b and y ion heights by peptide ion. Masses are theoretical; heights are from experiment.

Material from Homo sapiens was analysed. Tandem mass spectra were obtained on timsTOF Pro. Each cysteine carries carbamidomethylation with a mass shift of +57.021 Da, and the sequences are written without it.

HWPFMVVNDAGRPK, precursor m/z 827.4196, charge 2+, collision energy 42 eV
244.166   5 "y2"
324.146   100 "b2"
400.267   2 "y3"
421.198   2 "b3"
457.288   4 "y4"
528.325   17 "y5"
568.267   4 "b4"
643.352   3 "y6"
699.307   7 "b5"
757.395   9 "y7"
798.376   4 "b6"
856.464   11 "y8"
897.444   4 "b7"
955.532   11 "y9"
1011.487   1 "b8"
1086.572   8 "y10"
1126.514   3 "b9"
1197.551   2 "b10"
1233.641   3 "y11"
1330.694   22 "y12"
1410.674   1 "b12"
1516.773   1 "y13"

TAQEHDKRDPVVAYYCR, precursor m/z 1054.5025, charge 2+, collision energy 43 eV
567.252   100 "b5"
682.279   34 "b6"
831.382   33 "y6"
1027.503   16 "y8"
1081.502   96 "b9"
1298.631   39 "y10"

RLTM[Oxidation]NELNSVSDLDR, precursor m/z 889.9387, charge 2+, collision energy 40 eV
371.240   51 "b3"
761.361   100 "b6"
905.432   89 "y8"
1018.516   12 "y9"
1261.602   61 "y11"